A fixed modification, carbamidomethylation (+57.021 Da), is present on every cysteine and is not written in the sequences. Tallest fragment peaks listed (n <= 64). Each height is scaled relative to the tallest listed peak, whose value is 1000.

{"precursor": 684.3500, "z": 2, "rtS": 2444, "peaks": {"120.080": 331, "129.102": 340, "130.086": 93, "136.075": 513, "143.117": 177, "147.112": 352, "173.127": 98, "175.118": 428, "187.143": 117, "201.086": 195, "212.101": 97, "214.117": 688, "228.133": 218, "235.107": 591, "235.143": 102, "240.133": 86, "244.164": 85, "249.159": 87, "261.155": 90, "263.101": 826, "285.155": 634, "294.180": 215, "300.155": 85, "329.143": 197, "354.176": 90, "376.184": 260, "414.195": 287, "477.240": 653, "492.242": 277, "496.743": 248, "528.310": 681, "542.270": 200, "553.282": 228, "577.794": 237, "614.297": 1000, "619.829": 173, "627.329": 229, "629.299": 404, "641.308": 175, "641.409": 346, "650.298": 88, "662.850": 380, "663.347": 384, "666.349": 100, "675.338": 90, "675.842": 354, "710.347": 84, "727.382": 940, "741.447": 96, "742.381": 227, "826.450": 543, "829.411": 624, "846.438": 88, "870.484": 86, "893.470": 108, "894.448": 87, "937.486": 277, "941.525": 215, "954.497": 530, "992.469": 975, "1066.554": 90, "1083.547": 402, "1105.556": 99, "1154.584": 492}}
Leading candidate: [Carbamyl]-AVAEQVLHSQSR
Confidence: near certain
Modifications: carbamylation on the N-terminus
Protein's organism: Homo sapiens
Order taken from the database: S9-S11
What each peak is: 175.12 [y1+], 477.24 [y4+], 614.30 [y5+], 727.38 [y6+], 826.45 [y7+], 954.50 [y8+], 1083.55 [y9+], 542.27 [y9++], 1154.58 [y10+], 577.79 [y10++], 627.33 [y11++], 214.12 [b2+], 285.16 [b3+], 414.20 [b4+], 710.35 [y6-NH3+], 937.49 [y8-NH3+], 675.34 [prec-H2O++], 675.84 [prec-NH3++], 201.09 [AE internal], 228.13 [QV internal], 300.16 [VAE internal], 329.14 [AEQ internal]
Further peaks fit a co-eluting peptide: DFIYSLHSTER (2+, m/z 684.33): 263.10 [b2+], 376.18 [b3+], 492.24 [y4+], 629.30 [y5+], 742.38 [y6+], 829.41 [y7+], 992.47 [y8+], 1105.56 [y9+]

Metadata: organism=Homo sapiens. Sample conditions: run type: fraction series; strain: HEK293; material: cells; dose: 1 mg peptide; fraction: 03. Digestion protease: trypsin. Fragmentation technique: HCD.